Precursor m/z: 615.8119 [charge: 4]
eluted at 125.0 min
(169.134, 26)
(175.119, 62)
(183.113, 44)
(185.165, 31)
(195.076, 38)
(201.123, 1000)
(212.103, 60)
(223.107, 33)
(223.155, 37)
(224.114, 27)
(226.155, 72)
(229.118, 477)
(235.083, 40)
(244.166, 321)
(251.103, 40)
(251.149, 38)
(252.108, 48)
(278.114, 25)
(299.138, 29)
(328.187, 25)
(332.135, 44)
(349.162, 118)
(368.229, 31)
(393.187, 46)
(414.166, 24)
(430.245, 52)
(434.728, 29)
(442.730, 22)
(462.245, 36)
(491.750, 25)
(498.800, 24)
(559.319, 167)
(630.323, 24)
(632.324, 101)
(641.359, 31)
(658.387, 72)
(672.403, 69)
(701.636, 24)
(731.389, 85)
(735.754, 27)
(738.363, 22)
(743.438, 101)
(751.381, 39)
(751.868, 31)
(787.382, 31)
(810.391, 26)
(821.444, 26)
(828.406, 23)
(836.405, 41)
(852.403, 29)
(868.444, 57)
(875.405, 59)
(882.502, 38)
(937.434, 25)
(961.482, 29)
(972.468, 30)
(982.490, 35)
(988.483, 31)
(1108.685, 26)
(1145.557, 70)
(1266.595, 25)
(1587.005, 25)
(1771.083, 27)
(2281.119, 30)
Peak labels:
y2 244.166
y3 430.245
y5 632.324
y6 731.389
y7 868.444
y7^2 434.728
y8 982.490
y8^2 491.750
y9 1145.557
y13^2 836.405
y15^2 961.482
b2 229.118
b3 328.187
y2-H2O 226.155
a2 201.123
int(PN) 212.103
int(SY-CO) 223.107
int(HL-CO) 223.155
int(NH-CO) 224.114
int(SY) 251.103
int(HL) 251.149
int(NH) 252.108
int(YN) 278.114
int(PNH) 349.162
int(SYY) 414.166
int(PNHL) 462.245
Plausible peptides: {"DLVPNHLSYYLYNHVAMWPK": 0.99}
Modifications: none
Chemical formula: C117H166N28O29S
Precursor error: +3.6 ppm
Share of listed intensity explained: 66%
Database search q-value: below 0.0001
From protein: Leucine--tRNA ligase, cytoplasmic (LOC127363473, A0A8C4GK88)
Location: 793-812
Taxon: Dicentrarchus labrax

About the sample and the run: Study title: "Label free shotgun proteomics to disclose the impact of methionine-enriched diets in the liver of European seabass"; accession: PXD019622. organism=Dicentrarchus labrax. Sample details: material: liver; time: 85 days of feeding. The proteins underwent trypsin digestion. The data come from Q Exactive.